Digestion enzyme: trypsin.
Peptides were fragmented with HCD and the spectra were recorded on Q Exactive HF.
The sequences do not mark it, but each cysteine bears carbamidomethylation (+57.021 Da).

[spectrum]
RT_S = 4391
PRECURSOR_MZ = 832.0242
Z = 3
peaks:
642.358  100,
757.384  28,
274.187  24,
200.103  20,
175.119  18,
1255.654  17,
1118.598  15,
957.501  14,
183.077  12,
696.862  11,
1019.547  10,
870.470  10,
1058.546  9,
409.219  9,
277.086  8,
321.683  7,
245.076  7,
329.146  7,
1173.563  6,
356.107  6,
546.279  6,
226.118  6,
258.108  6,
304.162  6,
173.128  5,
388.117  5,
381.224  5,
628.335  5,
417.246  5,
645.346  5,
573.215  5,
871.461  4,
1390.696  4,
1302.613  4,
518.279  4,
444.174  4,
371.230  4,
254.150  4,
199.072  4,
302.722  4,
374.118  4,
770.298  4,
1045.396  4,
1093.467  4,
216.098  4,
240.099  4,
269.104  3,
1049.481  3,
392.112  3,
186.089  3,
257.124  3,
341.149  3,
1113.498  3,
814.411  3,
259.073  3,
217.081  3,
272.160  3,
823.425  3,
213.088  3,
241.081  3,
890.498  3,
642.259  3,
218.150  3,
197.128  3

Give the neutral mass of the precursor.
Mass (neutral) 2493.051 Da, computed as (m/z − 1.00728) × 3.

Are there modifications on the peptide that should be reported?
Yes (oxidation on M10).

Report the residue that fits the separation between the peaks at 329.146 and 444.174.
The gap equals 115.028 and corresponds to aspartate (D), which has a residue mass of 115.027.

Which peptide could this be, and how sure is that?
AQEDESQQEM[+15.9949]EDTSIDPQLER (very strong, 99%)

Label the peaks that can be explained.
| m/z | ion |
|---|---|
| 175.119 | y1 |
| 183.077 | b2-NH3 |
| 199.072 | int(ES-H2O) |
| 200.103 | b2 |
| 213.088 | int(DP) |
| 216.098 | int(SQ) |
| 217.081 | int(ES) |
| 226.118 | int(PQ) |
| 240.099 | int(QE-H2O) |
| 245.076 | int(ED) |
| 257.124 | int(QQ) |
| 258.108 | int(QE) |
| 259.073 | int(EM[+15.9949]-H2O) |
| 277.086 | int(EM[+15.9949]) |
| 304.162 | y2 |
| 321.683 | y5++ |
| 329.146 | b3 |
| 356.107 | int(EDE-H2O) |
| 374.118 | int(EDE) |
| 392.112 | int(M[+15.9949]ED) |
| 417.246 | y3 |
| 444.174 | b4 |
| 573.215 | b5 |
| 642.358 | y5 |
| 757.384 | y6 |
| 770.298 | b7-H2O |
| 870.470 | y7 |
| 957.501 | y8 |
| 1058.546 | y9 |
| 1302.613 | y11 |
Probably co-isolated: SALHHVETIVSTDVR (2+), giving b3 272.160, y2 274.187, b4 409.219, b5 546.279, b6 645.346, y8 890.498, y10 1118.598, b13 1390.696